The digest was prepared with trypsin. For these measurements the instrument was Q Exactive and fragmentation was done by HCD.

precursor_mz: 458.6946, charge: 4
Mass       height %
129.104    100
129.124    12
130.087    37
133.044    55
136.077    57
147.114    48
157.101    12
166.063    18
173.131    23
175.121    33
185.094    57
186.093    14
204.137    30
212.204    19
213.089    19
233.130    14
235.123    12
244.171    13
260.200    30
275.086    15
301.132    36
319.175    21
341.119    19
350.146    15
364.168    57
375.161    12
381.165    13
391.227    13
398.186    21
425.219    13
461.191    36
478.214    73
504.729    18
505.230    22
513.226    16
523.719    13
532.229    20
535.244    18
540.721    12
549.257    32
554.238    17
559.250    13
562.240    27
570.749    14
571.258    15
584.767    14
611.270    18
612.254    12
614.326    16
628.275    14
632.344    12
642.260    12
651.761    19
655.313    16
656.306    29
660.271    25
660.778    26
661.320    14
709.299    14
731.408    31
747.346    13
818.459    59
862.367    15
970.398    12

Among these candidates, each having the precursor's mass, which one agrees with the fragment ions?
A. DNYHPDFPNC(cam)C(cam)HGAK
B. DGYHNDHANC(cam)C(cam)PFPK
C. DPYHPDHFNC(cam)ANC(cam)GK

The peptide is DPYHPDHFNC(cam)ANC(cam)GK (C).

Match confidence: 99%
Peaks accounted for: {"y1-18": 129.104, "y4": 478.214, "imm(Y)": 136.077, "y3": 364.168, "a2": 185.094, "imm(C(cam))": 133.044, "y1": 147.114, "y1-17": 130.087, "y4-17": 461.191, "y5": 549.257, "y2": 204.137, "b9^2": 562.240, "y11^2 iso1": 660.778, "y11^2": 660.271, "PYH internal": 398.186, "y5-17": 532.229, "b2": 213.089, "y11-17^2": 651.761, "y9^2": 554.238, "b7": 862.367, "b10^2": 642.260, "b9^3": 375.161, "y8": 970.398}